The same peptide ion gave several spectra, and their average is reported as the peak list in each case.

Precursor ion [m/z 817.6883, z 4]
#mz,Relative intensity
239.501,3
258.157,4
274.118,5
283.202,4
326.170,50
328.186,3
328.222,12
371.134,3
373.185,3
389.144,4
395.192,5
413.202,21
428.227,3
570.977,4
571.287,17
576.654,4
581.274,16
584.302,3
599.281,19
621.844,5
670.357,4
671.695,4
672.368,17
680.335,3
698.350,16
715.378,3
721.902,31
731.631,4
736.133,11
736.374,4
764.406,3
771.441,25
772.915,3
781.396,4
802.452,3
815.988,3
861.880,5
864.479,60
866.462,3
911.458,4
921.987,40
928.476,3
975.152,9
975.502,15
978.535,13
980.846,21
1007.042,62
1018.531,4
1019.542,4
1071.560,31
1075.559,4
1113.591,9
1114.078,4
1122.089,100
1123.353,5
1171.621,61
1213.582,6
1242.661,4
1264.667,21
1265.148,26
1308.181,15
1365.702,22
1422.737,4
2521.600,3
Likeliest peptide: TLIPLDSWVTEGIDWVVTHFRPVFQGVR
Conf.: near certain
Mods: none
Molecular formula: C154H231N39O40
Calculated mass: 3266.7241 Da
Backbone bonds with an ion: 17 of 27
Order not fixed by the main ion series: T1-L2, P4-L5, H19-R21, P22-R28
What each peak is:
274.118	int(SW)
326.170	int(PLD)
328.222	b3
371.134	int(DSW-H2O)
373.185	int(SWV)
389.144	int(DSW)
413.202	int(PLDS)
576.654	y14 3+
599.281	int(PLDSW)
621.844	y10 2+
671.695	y17 3+
672.368	y11 2+
698.350	int(PLDSWV)
721.902	y12 2+
771.441	y13 2+
802.452	y7
864.479	y14 2+
921.987	y15 2+
978.535	y16 2+
980.846	y25 3+
1007.042	y17 2+
1018.531	y26 3+
1071.560	y18 2+
1113.591	y19-NH3 2+
1114.078	y19-NH3 2+ isotope
1122.089	y19 2+
1171.621	y20 2+
1242.661	y10
1264.667	y21 2+
1265.148	y21 2+ isotope
1308.181	y22 2+
1365.702	y23 2+

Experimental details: Sample origin: Escherichia coli. The method of fragmentation was HCD.